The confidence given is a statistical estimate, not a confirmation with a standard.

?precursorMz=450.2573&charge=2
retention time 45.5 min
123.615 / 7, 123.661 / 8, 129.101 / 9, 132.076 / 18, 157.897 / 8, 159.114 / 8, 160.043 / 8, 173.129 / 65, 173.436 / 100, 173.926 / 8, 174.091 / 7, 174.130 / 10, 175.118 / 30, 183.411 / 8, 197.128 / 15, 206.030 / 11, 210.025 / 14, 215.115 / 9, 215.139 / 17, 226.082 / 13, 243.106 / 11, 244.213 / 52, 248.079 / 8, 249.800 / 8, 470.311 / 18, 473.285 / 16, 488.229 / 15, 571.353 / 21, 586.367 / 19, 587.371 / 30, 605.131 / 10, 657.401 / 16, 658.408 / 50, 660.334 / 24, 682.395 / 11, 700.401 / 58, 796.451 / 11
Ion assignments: 175.118 -> y1+, 215.115 -> a2+, 226.082 -> b2-NH3+, 243.106 -> b2+, 473.285 -> y4+, 586.367 -> y5+, 657.401 -> y6+
Putative peptide: NQAIQIGR
Confidence: 98%
Theoretical neutral mass: 898.4985 Da; Intensity explained: 15%; Taxon: Mus musculus; Order not shown by the fragments: N1-Q2, Q5-G7

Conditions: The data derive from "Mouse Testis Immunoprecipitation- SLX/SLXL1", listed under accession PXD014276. Sample from Mus musculus. Recorded for this sample: material: testis lysate; treatment: SLX/SLXL1 antibody immunoprecipitation. The peptides come from proteins digested with trypsin. Ions fragmented via HCD.